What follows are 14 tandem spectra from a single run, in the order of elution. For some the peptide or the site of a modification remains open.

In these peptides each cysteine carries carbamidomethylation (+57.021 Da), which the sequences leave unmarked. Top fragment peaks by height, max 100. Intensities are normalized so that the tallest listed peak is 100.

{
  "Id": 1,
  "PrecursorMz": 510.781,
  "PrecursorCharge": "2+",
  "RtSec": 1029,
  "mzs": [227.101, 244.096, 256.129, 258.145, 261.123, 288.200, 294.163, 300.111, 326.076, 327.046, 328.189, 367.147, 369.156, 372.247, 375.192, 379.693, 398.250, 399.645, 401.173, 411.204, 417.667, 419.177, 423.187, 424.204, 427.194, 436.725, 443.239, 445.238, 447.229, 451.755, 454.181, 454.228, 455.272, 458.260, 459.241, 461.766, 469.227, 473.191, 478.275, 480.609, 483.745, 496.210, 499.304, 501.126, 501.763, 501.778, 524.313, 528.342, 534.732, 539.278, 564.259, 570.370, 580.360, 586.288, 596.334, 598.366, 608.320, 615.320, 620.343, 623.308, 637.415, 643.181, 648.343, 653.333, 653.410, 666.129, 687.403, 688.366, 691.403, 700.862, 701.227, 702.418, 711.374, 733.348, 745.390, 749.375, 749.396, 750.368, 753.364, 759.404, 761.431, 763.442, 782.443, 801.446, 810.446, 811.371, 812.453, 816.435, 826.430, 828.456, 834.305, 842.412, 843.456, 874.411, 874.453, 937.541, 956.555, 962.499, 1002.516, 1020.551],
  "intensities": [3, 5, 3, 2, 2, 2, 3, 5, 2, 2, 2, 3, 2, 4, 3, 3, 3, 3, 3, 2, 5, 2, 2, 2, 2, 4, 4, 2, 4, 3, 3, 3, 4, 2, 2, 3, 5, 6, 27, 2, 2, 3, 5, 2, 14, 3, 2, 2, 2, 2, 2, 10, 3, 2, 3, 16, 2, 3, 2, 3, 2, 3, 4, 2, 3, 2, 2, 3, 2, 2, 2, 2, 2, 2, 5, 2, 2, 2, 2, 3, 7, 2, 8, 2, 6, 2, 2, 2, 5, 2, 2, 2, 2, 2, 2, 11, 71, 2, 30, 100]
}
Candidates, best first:
1. RLQTVM[Oxidation]EK (90%)
Calculated monoisotopic mass: 1019.5434 Da | Protein match: ATP-dependent protease ATPase subunit HslU (hslU, B8GW06) | Order taken from the database: R1-Q3
Peak labels:
- precursor, 1020.551
- b5, 598.366
- a5, 570.370
- b7-CH4SO, 810.446
- b6, 745.390
- b4, 499.304
- precursor-H2O^2, 501.778
- b3, 398.250
- y5, 623.308
- b5-H2O, 580.360
- y4-CH4SO, 458.260
- y2-H2O, 258.145
- y6-H2O, 733.348
- y3, 423.187
- b7, 874.453

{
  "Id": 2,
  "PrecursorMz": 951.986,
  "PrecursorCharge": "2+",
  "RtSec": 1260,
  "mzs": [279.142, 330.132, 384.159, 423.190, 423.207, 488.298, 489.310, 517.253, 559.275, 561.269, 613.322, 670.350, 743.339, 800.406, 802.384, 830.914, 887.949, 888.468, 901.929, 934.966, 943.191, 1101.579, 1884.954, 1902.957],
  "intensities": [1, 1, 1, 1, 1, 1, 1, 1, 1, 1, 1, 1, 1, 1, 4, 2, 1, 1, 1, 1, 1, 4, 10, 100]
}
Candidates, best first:
1. EIHHAVDPAKSDDVLEK (60%)
Peak labels:
- precursor, 1902.957
- b7, 802.384
- y10, 1101.579
- y15^2, 830.914
- b4, 517.253

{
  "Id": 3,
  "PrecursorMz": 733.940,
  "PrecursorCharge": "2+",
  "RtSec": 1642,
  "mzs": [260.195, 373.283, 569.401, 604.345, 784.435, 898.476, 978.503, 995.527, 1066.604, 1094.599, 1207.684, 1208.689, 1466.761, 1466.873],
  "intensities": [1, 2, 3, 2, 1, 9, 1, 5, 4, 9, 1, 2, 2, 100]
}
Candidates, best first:
1. LRPATTSGNPVLLK (90%)
Calculated monoisotopic mass: 1465.8617 Da | Protein match: Protease II PtrB (ptrB, A0A0H3C724) | Order taken from the database: L1-G8, L13-K14
Peak labels:
- precursor, 1466.873
- b9, 898.476
- b11, 1094.599
- b10, 995.527
- a11, 1066.604
- y5, 569.401
- y3, 373.283
- b12^2, 604.345
- y2, 260.195
- b12, 1207.684
- b10-NH3, 978.503
- b8, 784.435

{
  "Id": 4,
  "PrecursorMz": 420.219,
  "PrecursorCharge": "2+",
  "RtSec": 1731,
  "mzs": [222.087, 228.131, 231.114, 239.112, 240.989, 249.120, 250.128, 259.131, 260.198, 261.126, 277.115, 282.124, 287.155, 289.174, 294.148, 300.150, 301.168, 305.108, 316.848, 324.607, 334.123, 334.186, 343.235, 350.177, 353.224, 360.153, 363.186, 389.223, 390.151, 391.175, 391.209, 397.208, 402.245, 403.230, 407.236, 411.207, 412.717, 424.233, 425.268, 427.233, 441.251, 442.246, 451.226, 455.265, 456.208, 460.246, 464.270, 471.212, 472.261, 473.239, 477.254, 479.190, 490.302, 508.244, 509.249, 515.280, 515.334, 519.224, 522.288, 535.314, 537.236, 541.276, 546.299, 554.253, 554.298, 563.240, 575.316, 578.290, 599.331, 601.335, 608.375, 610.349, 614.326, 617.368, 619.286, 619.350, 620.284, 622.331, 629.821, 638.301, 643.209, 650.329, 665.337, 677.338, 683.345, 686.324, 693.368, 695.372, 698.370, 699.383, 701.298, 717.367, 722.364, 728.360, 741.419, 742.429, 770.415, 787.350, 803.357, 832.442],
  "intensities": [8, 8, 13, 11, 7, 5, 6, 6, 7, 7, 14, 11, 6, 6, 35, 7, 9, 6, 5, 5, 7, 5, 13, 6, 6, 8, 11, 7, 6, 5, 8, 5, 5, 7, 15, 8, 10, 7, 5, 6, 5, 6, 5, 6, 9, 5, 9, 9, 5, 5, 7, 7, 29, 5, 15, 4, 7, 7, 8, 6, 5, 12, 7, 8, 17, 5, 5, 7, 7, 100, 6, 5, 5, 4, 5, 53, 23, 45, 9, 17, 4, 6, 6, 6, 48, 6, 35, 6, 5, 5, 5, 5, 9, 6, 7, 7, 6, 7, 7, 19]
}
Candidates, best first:
1. GVEFLM[Oxidation]K (90%)
Calculated monoisotopic mass: 838.4259 Da | Protein match: Dihydrolipoyl dehydrogenase (CCNA_00346, A0A0H3C3C8) | Order taken from the database: G1-V2, M6-K7
Peak labels:
- y5-CH4SO, 619.350
- y5, 683.345
- y2, 294.148
- y4-CH4SO, 490.302
- y4, 554.298
- y3, 407.236
- y3-CH4SO, 343.235
- b5, 546.299
- y3-H2O, 389.223
- y5-H2O, 665.337

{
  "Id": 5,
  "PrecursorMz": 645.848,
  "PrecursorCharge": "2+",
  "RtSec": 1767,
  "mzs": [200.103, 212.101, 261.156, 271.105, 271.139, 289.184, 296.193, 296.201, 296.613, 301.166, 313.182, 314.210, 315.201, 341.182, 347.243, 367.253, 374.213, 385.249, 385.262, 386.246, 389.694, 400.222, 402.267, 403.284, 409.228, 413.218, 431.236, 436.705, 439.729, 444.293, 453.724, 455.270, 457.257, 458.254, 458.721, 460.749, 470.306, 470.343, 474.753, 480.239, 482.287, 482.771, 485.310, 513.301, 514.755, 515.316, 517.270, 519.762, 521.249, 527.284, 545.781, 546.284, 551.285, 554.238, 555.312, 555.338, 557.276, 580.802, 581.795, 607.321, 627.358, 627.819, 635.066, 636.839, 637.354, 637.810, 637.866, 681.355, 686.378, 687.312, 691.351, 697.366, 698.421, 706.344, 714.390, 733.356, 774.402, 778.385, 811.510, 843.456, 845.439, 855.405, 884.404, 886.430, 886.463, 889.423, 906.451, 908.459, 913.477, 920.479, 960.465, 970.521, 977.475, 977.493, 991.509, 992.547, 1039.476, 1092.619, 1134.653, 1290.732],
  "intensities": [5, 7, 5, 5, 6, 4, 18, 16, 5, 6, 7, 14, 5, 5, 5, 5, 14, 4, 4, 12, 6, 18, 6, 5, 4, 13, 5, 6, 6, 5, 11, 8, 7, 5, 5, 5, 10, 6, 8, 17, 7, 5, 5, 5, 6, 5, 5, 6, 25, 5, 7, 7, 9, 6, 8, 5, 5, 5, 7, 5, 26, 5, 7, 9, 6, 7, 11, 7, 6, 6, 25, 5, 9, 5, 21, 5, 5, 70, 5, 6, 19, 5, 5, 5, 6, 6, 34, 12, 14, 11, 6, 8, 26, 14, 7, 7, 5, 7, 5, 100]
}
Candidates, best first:
1. LSLAQSGLM[Oxidation]QAR (99%)
Calculated monoisotopic mass: 1289.6762 Da | Protein match: Porphobilinogen deaminase (hemC, B8GXG1) | Order taken from the database: L1-S2, G7-L8, Q10-R12
Peak labels:
- y7, 778.385
- y8, 906.451
- y9, 977.475
- y6-CH4SO, 627.358
- y4, 521.249
- y6, 691.351
- y7-CH4SO, 714.390
- y9-H2O^2, 480.239
- b3-H2O, 296.201
- b3, 314.210
- y9-CH4SO, 913.477
- y3, 374.213
- y8^2, 453.724
- precursor-H2O^2, 636.839
- y10^2 13C, 546.284
- y10^2, 545.781
- y7^2, 389.694
- y9-NH3, 960.465
- y8-NH3, 889.423
- b5, 513.301
- b4, 385.249

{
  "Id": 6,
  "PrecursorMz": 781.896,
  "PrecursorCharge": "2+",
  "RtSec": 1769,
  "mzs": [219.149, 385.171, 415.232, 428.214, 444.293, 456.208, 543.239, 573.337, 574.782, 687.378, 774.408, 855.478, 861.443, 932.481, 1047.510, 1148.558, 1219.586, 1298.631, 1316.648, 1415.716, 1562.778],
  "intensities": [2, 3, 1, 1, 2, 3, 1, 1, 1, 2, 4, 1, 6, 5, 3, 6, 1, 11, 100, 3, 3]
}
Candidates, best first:
1. FVPATDASSNEGLVR (99%)
Calculated monoisotopic mass: 1561.7736 Da | Protein match: 6-phosphogluconolactonase (pgl, Q9A6N1) | Order taken from the database: G12-R15
Peak labels:
- y13, 1316.648
- y13-H2O, 1298.631
- y8, 861.443
- y11, 1148.558
- y9, 932.481
- y7, 774.408
- int(PATD), 385.171
- precursor, 1562.778
- int(PATDA), 456.208
- y10, 1047.510
- y14, 1415.716
- y4, 444.293
- a2, 219.149
- y6, 687.378
- int(PATDAS), 543.239
- y5, 573.337
- y11^2, 574.782
- y12, 1219.586
- b4, 415.232

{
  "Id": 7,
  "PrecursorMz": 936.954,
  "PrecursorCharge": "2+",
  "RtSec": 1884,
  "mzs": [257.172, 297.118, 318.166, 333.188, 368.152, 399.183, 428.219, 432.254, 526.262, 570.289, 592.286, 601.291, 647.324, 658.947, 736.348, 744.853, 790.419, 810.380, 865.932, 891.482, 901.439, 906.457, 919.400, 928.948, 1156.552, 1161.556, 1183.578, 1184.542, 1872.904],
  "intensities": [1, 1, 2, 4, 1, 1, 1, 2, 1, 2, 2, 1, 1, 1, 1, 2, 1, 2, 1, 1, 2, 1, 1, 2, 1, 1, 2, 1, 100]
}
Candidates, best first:
1. AAIEGGAFHNDVVCVGTR (90%)
Calculated monoisotopic mass: 1871.8948 Da | Protein match: N-succinylarginine dihydrolase 2 (astB2, Q9A7W1) | Order taken from the database: A2-E4, G5-A7, H9-D11, G16-R18
Peak labels:
- precursor, 1872.904
- y3, 333.188
- y14^2, 744.853
- y4, 432.254
- b7, 570.289
- y5, 592.286
- y17^2, 901.439
- y10, 1156.552
- y14-NH3^2, 736.348
- y7, 790.419

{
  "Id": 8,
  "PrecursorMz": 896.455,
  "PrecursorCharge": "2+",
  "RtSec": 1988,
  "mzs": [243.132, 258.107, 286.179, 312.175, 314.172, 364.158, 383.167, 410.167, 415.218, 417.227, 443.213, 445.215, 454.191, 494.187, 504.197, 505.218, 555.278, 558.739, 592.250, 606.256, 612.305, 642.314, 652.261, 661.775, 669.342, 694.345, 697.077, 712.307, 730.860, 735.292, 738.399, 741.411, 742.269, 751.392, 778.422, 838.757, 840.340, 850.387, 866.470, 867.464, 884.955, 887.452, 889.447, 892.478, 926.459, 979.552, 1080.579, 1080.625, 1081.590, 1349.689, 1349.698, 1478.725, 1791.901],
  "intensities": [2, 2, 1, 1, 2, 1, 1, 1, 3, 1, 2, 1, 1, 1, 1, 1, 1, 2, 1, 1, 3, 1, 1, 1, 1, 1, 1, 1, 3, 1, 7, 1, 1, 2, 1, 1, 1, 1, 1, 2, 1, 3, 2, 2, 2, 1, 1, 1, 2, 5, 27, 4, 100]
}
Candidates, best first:
1. AELEPGDTLQAIQNHR (90%)
Calculated monoisotopic mass: 1790.8911 Da | Protein match: Conserved hypothetical cytosolic protein (CCNA_00524, A0A0H3C5N5) | Order taken from the database: A1-L3, P5-D7, A11-N14, H15-R16
Peak labels:
- precursor, 1791.901
- y6, 738.399
- y12, 1349.689
- y13, 1478.725
- precursor-H2O^2, 887.452
- y13-H2O^2, 730.860
- a4, 415.218
- b3, 314.172
- b9, 926.459
- b4, 443.213
- y2, 312.175
- a3, 286.179
- y8, 979.552
- y7, 866.470
- b7, 712.307
- y9, 1080.579

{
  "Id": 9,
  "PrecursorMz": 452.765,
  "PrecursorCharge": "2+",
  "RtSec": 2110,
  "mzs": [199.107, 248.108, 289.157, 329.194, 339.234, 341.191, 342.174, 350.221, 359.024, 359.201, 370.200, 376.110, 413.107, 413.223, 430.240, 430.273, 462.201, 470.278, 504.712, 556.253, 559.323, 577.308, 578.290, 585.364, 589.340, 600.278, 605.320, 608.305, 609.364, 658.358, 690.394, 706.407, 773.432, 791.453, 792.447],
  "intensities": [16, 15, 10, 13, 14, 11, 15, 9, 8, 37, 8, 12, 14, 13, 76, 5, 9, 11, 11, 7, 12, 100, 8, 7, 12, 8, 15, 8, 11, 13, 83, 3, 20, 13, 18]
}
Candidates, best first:
1. LTLFAPSR (99%)
Calculated monoisotopic mass: 903.5178 Da | Protein match: Uncharacterized protein (CCNA_00687, A0A0H3C5C6) | Order taken from the database: L1-T2, P6-R8
Peak labels:
- y5, 577.308
- y6, 690.394
- y4, 430.240
- y3, 359.201
- y7-H2O, 773.432
- y3-NH3, 342.174
- y3-H2O, 341.191
- y5^2, 289.157

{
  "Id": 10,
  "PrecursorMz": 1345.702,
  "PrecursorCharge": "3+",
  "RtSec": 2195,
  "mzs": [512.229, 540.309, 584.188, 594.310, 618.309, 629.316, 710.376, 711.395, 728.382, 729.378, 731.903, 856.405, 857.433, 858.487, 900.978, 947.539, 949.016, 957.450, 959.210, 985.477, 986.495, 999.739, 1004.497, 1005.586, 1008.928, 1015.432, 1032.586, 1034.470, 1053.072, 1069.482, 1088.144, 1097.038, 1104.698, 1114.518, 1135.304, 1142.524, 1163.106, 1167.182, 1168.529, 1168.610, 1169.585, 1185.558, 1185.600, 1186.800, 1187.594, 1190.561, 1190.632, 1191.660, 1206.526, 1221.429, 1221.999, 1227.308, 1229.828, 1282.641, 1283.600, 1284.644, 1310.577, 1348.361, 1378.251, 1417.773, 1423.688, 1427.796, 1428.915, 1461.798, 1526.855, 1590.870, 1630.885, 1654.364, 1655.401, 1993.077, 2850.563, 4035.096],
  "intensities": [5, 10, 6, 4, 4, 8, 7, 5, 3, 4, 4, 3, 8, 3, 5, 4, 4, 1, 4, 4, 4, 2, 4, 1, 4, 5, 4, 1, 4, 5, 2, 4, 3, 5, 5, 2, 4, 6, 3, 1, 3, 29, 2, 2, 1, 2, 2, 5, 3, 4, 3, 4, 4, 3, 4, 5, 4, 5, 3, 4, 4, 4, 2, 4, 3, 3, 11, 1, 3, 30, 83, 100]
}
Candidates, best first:
1. AVEVETVEQEAPPPAPVVEAPPPAPAPVAETKPAEPQAPK (90%)
Calculated monoisotopic mass: 4034.0888 Da | Protein match: Uncharacterized protein (CCNA_03900, A0A0H3IA83) | Order taken from the database: A1-T6, P13-A20, P21-A24, P25-A26, P27-E35, P36-K40
Peak labels:
- precursor, 4035.096
- y29, 2850.563
- y20, 1993.077
- b11, 1185.558
- y16, 1630.885
- y5, 540.309
- b6, 629.316
- b8, 857.433
- b7-H2O, 710.376
- b10, 1114.518
- y14^2, 731.903
- y9-H2O, 947.539
- b9, 985.477
- b11-NH3, 1168.529
- b12, 1282.641
- b7, 728.382
- y33^2, 1654.364

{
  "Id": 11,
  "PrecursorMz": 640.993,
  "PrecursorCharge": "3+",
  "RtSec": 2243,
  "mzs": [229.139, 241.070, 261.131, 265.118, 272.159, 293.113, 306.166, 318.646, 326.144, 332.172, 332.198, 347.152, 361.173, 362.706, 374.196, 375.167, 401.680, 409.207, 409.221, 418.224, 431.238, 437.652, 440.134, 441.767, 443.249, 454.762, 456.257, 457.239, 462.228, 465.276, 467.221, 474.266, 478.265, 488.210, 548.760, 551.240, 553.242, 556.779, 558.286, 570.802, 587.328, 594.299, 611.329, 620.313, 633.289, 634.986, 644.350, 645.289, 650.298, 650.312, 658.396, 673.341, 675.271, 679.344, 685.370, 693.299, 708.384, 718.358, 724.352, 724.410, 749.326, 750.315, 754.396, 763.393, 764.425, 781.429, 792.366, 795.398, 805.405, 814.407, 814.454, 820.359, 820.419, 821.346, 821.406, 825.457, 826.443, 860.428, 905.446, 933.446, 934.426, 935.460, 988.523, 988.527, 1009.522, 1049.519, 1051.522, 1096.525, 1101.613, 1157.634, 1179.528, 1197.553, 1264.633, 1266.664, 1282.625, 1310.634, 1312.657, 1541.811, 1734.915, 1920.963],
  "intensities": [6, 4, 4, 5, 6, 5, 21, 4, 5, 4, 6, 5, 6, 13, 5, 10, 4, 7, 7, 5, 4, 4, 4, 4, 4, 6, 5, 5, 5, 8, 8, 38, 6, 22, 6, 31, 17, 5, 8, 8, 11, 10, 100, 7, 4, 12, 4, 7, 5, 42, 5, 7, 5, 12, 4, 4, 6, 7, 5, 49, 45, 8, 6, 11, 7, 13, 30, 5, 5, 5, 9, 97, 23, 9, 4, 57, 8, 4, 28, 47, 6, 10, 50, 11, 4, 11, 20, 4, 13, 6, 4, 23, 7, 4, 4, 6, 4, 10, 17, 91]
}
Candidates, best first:
1. RDTDFGGALYTLHLGER (99%)
Calculated monoisotopic mass: 1919.9490 Da | Protein match: GNAT-family holdfast biogenesis protein HfsK (hfsK, A0A0H3CE47) | Order taken from the database: R1-D4, F5-G7, L14-R17
Peak labels:
- y5, 611.329
- b8, 820.359
- precursor, 1920.963
- y7, 825.457
- y8, 988.523
- y6, 724.410
- b9, 933.446
- b7, 749.326
- y4, 474.266
- a8, 792.366
- a9, 905.446
- b11, 1197.553
- b4, 488.210
- y5^2, 306.166
- y6^2, 362.706
- y9, 1101.613
- precursor-H2O^3, 634.986
- y5-NH3, 594.299
- b7^2, 375.167
- b9^2, 467.221
- b10^2, 548.760
- y13-H2O^2, 708.384
- b12, 1310.634
- b6-NH3, 675.271
- int(YT), 265.118
- b13^2, 724.352
- y4-H2O, 456.257
- y4-NH3, 457.239
- b11-H2O, 1179.528
- b10, 1096.525
- b8-H2O^2, 401.680
Likely interfering peptide: ANPPHVGVVGATGLVGGMMR (3+, m/z 640.67): y5 551.240, y6 650.312, b7 673.341, y7 763.393, y8 820.419, y11 1049.519, y18 1734.915

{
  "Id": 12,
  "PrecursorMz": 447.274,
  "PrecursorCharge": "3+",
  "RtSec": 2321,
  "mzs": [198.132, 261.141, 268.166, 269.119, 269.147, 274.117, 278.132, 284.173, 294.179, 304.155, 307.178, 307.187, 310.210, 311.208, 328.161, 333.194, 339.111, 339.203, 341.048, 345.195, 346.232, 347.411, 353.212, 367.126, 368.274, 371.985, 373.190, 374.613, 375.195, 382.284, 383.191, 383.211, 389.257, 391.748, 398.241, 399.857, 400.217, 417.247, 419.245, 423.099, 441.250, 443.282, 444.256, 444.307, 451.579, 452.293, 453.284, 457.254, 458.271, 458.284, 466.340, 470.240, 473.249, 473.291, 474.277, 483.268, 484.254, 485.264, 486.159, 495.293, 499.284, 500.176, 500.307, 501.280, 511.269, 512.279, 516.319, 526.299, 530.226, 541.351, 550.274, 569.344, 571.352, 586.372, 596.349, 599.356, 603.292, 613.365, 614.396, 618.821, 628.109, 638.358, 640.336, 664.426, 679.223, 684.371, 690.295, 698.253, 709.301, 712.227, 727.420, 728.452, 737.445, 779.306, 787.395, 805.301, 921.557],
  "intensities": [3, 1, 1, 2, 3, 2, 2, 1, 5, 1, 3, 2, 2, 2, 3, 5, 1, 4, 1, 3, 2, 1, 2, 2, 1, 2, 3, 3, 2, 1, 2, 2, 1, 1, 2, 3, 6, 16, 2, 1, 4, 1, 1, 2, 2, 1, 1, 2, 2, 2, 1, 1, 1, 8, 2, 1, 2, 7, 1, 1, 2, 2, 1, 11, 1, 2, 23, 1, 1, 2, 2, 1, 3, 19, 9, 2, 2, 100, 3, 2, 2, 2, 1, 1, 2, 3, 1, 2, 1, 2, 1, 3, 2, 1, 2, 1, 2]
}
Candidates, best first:
1. KFGPALLPVIER (90%)
Calculated monoisotopic mass: 1338.8024 Da | Protein match: Conserved hypothetical membrane protein (CCNA_02278, A0A0H3CAA0) | Order taken from the database: K1-G3, P4-A5, I10-R12
Peak labels:
- y5, 613.365
- y4, 516.319
- y3, 417.247
- b5, 501.280
- b6-H2O, 596.349
- a5, 473.291
- y3-NH3, 400.217
- b3, 333.194
- int(GPAL), 339.203
- int(FGPA), 373.190
- y4-NH3, 499.284
- b5-NH3, 484.254
- y5^2, 307.187
- b5-H2O, 483.268
- b9-H2O^2, 453.284

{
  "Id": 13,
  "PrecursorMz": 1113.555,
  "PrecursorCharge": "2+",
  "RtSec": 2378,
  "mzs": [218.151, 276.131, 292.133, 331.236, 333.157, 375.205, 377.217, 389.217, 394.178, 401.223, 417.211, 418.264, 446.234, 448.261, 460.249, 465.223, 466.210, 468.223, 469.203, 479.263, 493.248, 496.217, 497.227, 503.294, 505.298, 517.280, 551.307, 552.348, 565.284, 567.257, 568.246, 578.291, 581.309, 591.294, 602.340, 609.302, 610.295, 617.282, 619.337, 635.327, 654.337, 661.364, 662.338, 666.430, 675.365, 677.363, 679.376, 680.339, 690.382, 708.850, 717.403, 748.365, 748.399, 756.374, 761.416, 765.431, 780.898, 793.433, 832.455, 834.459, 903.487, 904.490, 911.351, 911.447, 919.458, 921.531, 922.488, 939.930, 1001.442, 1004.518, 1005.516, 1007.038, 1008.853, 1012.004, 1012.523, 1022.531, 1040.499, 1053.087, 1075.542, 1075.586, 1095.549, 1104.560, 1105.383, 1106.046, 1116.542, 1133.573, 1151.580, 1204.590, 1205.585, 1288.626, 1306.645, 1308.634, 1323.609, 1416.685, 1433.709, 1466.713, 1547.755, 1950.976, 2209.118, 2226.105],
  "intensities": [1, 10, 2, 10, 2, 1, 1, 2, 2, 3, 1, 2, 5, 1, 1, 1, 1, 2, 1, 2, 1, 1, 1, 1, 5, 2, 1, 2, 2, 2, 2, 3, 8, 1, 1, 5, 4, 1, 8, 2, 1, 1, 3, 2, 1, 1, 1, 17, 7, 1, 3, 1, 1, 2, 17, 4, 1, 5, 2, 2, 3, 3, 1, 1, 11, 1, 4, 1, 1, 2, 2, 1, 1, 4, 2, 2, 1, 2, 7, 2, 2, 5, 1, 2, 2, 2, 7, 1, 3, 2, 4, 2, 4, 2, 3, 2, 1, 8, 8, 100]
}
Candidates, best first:
1. GFAIGYALQTEGDAAAANSSLAK (99%)
Calculated monoisotopic mass: 2225.0964 Da | Protein match: Peptidase, M16 family (CCNA_03699, A0A0H3CC94) | Order taken from the database: G1-A3, Q9-T10, G12-D13, A22-K23
Peak labels:
- precursor, 2226.105
- b7, 680.339
- y8, 761.416
- y19^2, 919.458
- b3, 276.131
- y3, 331.236
- y20, 1950.976
- a6, 581.309
- y6, 619.337
- y7, 690.382
- b11, 1151.580
- y12, 1075.542
- precursor-H2O^2, 1104.560
- b5, 446.234
- b8, 793.433
- y5, 505.298
- b6, 609.302
- b13, 1323.609
- a8, 765.431
- y15, 1433.709
- b7-H2O, 662.338
- y10, 903.487
- y14-NH3, 1288.626
- b10, 1022.531
- b4, 389.217
- y4, 418.264
- y9, 832.455
- y15-NH3, 1416.685
- b10-NH3, 1005.516
- b11-H2O, 1133.573
- b10-H2O, 1004.518
- b6-H2O, 591.294
- y13, 1204.590
- y2, 218.151

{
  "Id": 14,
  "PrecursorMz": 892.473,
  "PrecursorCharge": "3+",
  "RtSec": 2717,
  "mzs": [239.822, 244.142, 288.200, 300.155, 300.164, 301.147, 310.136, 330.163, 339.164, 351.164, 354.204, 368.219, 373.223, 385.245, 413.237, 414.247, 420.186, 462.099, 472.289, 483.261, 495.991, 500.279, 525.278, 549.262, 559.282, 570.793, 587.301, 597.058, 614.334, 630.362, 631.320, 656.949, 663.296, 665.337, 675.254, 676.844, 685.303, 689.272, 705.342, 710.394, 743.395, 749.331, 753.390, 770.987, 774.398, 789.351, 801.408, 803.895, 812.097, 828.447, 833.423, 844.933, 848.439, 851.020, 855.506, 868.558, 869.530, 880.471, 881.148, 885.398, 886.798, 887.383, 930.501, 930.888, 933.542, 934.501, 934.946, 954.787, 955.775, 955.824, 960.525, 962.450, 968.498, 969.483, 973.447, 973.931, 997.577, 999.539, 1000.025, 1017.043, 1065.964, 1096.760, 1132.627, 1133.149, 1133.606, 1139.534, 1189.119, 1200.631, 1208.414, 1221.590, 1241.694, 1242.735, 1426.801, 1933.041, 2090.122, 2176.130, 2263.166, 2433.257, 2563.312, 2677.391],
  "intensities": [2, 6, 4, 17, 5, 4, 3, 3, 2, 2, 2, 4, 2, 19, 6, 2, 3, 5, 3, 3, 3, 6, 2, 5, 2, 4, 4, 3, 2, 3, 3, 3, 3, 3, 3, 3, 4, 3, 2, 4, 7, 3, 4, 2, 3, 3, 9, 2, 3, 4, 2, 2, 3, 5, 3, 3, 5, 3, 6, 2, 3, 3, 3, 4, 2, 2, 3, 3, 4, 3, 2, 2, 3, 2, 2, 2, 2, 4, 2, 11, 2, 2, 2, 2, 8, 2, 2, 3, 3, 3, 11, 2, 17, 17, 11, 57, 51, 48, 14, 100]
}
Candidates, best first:
1. IEGLSSGVDDYLGKPFEPQELLLR (90%)
Calculated monoisotopic mass: 2674.3854 Da | Protein match: Two-component response regulator petR (CCNA_03026, A0A0H3CC56) | Order taken from the database: I1-E2, G7-V8, Y11-L12, G13-K14, P15-F16, E17-L22, L23-R24
Peak labels:
- y19, 2176.130
- y20, 2263.166
- y22, 2433.257
- a4, 385.245
- b3, 300.155
- y16, 1933.041
- y12, 1426.801
- y10, 1241.694
- b8, 743.395
- b4, 413.237
- b5, 500.279
- y2, 288.200
- b6, 587.301
- precursor-NH3^3, 886.798
- y8, 997.577
- b10, 973.447
- int(KPF), 373.223

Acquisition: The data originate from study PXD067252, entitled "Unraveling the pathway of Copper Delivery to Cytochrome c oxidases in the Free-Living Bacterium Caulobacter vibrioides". This one is from Caulobacter vibrioides NA1000. The study examines how Caulobacter vibrioides delivers copper to its aa3-type and cbb3-type cytochrome c oxidases, including the roles of the FixI ATPase, the PccA chaperone, CtaG and the outer membrane receptor TccA. Label-free proteomics compared whole-cell proteomes of wild type and Cu-trafficking or oxidase mutants, and of cells grown aerobically or microaerobically in PYE medium. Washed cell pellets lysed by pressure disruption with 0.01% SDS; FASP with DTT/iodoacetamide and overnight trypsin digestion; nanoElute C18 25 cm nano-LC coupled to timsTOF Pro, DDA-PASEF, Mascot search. The sample: strain: NA1000; material: whole cells. The proteins had been digested by trypsin. The spectra were recorded on timsTOF Pro.